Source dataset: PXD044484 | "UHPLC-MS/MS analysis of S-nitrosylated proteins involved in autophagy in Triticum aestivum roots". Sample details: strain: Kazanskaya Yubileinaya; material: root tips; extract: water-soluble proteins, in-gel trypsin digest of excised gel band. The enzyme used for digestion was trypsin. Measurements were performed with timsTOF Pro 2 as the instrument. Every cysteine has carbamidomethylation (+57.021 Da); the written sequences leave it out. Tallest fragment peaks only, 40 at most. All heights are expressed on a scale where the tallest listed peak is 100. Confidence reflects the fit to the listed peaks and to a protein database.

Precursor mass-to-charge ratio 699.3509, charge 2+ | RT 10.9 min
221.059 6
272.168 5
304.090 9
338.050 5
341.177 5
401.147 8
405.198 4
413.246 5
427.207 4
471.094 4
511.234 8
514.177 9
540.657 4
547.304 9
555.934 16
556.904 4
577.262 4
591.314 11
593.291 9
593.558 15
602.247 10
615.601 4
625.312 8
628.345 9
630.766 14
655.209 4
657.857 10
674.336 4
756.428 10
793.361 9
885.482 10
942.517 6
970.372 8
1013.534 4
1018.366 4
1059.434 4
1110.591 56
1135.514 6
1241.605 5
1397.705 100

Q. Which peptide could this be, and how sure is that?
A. SEAPAGEKPEQVR (secure, 99%)

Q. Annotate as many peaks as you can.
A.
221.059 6 n/a
272.168 5 n/a
304.090 9 n/a
338.050 5 n/a
341.177 5 n/a
401.147 8 n/a
405.198 4 n/a
413.246 5 n/a
427.207 4 n/a
471.094 4 n/a
511.234 8 n/a
514.177 9 n/a
540.657 4 n/a
547.304 9 n/a
555.934 16 n/a
556.904 4 n/a
577.262 4 n/a
591.314 11 y11²⁺
593.291 9 n/a
593.558 15 n/a
602.247 10 n/a
615.601 4 n/a
625.312 8 n/a
628.345 9 y5
630.766 14 n/a
655.209 4 n/a
657.857 10 n/a
674.336 4 n/a
756.428 10 y6
793.361 9 n/a
885.482 10 y7
942.517 6 y8
970.372 8 n/a
1013.534 4 y9
1018.366 4 n/a
1059.434 4 n/a
1110.591 56 y10
1135.514 6 n/a
1241.605 5 n/a
1397.705 100 precursor

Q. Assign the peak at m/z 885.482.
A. The peak at m/z 885.482 is assigned to y7, which represents the last 7 residues (EKPEQVR), charge 1+.